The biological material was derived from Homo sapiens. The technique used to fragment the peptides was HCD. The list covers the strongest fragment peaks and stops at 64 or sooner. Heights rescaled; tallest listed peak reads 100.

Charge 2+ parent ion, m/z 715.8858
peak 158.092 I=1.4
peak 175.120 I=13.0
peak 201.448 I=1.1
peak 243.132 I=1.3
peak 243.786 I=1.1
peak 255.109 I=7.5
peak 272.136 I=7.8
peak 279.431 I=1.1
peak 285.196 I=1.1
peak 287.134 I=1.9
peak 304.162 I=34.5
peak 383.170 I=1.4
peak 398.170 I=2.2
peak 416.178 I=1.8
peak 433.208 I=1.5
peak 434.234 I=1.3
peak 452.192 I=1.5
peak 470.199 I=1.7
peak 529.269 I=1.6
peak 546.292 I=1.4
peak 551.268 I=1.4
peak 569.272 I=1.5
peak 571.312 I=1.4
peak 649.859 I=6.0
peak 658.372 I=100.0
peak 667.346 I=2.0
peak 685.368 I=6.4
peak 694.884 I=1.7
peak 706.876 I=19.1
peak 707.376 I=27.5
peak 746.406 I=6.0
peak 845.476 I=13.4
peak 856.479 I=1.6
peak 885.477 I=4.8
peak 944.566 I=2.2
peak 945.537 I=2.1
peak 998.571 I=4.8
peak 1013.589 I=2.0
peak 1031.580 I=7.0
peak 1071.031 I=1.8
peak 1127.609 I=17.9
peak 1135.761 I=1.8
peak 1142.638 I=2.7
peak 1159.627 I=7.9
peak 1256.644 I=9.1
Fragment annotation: 658.37 = y11++, 304.16 = y2, 707.38 = p-NH3++, 706.88 = p-H2O++, 1127.61 = b10, 845.48 = y7, 175.12 = y1, 1256.64 = b11, 1159.63 = y10, 272.14 = b2, 255.11 = b2-NH3, 1031.58 = y9, 685.37 = b6, 746.41 = y6, 649.86 = y11-NH3++, 998.57 = b9, 885.48 = b8, 667.35 = b6-H2O, 287.13 = y2-NH3, 416.18 = y3-NH3, 470.20 = b4-NH3, 529.27 = y4-NH3, 433.21 = y3, 569.27 = b5-NH3, 158.09 = y1-NH3, 571.31 = y10-H2O++, 383.17 = b3-NH3, 546.29 = y4, 243.13 = internal-LE, 434.23 = b8-H2O++
Match: DRQSVVSLLEER - 0.99
Error: +3.2 ppm | Explained intensity: 93% | Backbone bonds with an ion: 9 of 11 | From protein: Fibronectin type 3 and ankyrin repeat domains protein 1 (FANK1, Q8TC84) | Residues: 322-333 | Taxon: Homo sapiens | Residues the ladder does not order: S4-V5, S7-L8